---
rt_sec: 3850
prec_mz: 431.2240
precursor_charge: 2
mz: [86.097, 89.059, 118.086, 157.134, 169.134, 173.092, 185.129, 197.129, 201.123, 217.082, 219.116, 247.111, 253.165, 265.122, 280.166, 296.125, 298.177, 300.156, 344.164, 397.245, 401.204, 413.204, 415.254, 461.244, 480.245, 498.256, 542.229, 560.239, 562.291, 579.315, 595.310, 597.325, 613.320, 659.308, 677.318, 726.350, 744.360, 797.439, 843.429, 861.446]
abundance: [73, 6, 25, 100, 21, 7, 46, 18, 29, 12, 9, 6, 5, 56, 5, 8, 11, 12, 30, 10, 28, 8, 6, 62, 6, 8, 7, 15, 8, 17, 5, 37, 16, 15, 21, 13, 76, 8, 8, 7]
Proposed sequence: ALDTPVM(ox)V (0.99)
Modified residues: oxidation on M7
Error: +2.4 ppm
Share of listed intensity explained: 90%
Bonds covered: 6 of 7
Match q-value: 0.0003
Source protein: DDB1- and CUL4-associated factor 13 (DCAF13, Q9NV06)
Residues: 270-277
Organism: Homo sapiens
Neutral mass: 860.433 Da
Stretches of unproven order: A1-L2
Labelled peaks: 86.097: imm(L/I), 118.086: y1, 157.134: a2, 169.134: int PV-CO, 185.129: b2, 197.129: int PV, 201.123: y2-CH4SO, 217.082: int DT, 247.111: y2-H2O, 265.122: y2, 280.166: int TPV-H2O, 298.177: int TPV, 300.156: b3, 344.164: int PVM(ox), 397.245: y4-CH4SO, 401.204: b4, 413.204: int DTPV, 461.244: y4, 480.245: b5-H2O, 498.256: b5, 562.291: y5, 579.315: b6-H2O, 597.325: b6, 613.320: y6-CH4SO, 659.308: y6-H2O, 677.318: y6, 726.350: b7-H2O, 744.360: b7, 861.446: prec

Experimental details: Organism(s): Homo sapiens. Recorded for this sample: run type: fraction series; strain: SK-N-MC expressing HLA-A*02:01; material: cells; health: Ewing sarcoma; treatment: untreated; extract: HLA class I peptides (bb7.2 immunoprecipitation); fraction: 1. The peptides were measured without protease digestion. Spectra from Orbitrap Fusion.